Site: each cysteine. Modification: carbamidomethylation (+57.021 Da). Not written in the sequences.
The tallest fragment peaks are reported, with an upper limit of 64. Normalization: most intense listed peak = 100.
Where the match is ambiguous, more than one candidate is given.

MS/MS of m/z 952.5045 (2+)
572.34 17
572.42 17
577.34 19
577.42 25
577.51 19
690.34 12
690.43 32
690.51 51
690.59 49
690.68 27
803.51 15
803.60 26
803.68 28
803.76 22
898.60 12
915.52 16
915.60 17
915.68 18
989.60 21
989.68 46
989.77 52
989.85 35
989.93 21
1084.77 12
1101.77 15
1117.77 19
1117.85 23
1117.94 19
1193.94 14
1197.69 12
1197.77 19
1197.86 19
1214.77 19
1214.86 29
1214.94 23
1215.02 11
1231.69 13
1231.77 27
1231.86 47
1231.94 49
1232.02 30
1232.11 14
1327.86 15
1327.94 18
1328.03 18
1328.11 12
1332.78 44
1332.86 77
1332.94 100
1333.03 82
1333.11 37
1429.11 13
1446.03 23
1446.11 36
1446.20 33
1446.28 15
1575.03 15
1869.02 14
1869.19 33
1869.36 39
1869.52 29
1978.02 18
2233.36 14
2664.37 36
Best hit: TDLEITNQWILTQ(deam)LSK (85%)
Modifications: deamidation on Q13
Calculated monoisotopic mass: 1902.9939 Da
Precursor error: +0.3 ppm
Share of listed intensity explained: 31%
Backbone bonds with an ion: 9 of 15
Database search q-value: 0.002
Protein: Valine--tRNA ligase (valS, Q6MTU2)
Position in protein: 601-616
Ion assignments: b5 at 572.42 | y5 at 577.42 | y6 at 690.51 | y7 at 803.68 | b8-NH3 at 898.60 | b8 at 915.68 | y8 at 989.77 | b9-NH3 at 1084.77 | b9 at 1101.77 | y9 at 1117.85 | b10-NH3 at 1197.77 | b10 at 1214.86 | y10 at 1231.94 | b11 at 1327.94 | y11 at 1332.94 | b12 or y12-NH3 at 1429.11 | y12 at 1446.11 | y13 at 1575.03

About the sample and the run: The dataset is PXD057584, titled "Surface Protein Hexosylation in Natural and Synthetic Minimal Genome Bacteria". Organisms in this study: Mycoplasmoides genitalium G37 and Mycoplasma mycoides subsp. capri str. GM12. The study tests whether the surface protein hexosylation system, which uses hexoses cleaved from exogenous oligosaccharides, is conserved in minimal-genome mycoplasmas, including the synthetic minimal bacterium JCVI-Syn3A. Membrane-enriched proteins were digested and analysed by LC-MS/MS to find hexosylated peptides and sites. Sample conditions: strain: JCVI-Syn3A; material: membrane-enriched cell fraction; genotype: synthetic minimal genome; medium: SP4 medium with 3 mg/mL maltose; time: stationary phase; extract: trypsin/Lys-C digest, C18 cleanup. Digestion enzyme: trypsin. Measured on LTQ Orbitrap Velos Pro. The fragment scans are low resolution (about ±0.5 m/z).